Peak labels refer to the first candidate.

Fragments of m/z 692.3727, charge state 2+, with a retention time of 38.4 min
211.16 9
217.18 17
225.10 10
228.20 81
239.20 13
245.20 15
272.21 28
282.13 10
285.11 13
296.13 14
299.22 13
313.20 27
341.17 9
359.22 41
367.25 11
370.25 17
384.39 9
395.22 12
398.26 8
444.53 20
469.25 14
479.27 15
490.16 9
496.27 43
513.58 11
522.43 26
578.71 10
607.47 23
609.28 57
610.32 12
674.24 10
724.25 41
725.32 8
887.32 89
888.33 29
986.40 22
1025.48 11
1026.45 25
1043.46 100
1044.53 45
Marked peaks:
y2	272.21
y3	359.22
y4	496.27
y5	609.28
y6	724.25
y7	887.32
y8	986.40
y9	1043.46
y9^2+	522.43
y10^2+	578.71
y11^2+	607.47
b3	228.20
b4	341.17
b5	398.26
b10	1025.48
y9-NH3	1026.45
a4	313.20
a5	370.25
b6-H2O or y4-NH3	479.27
y5 isotope	610.32
y6 isotope	725.32
y9 isotope	1044.53
Sequences that fit:
- GLGLGVYDIHSPR [0.99]
Mods: none
Calculated monoisotopic mass: 1382.7306 Da
Share of listed intensity explained: 75%
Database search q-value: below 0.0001
Protein match: 5-methyltetrahydropteroyltriglutamate--homocysteine methyltransferase (metE, P80877)
Position in protein: 689-701
Species: Bacillus subtilis
Neutral mass: 1382.731 Da

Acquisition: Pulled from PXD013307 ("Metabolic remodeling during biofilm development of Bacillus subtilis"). The biological material was derived from Bacillus subtilis subsp. subtilis NCIB 3610 = ATCC 6051 = DSM 10. Sample details: strain: NCIB 3610; material: pellicle biofilm cells; time: 28 h. The peptides come from proteins digested with trypsin. Fragmentation was done with HCD. Low-resolution MS/MS; allow 0.5 m/z on fragment masses.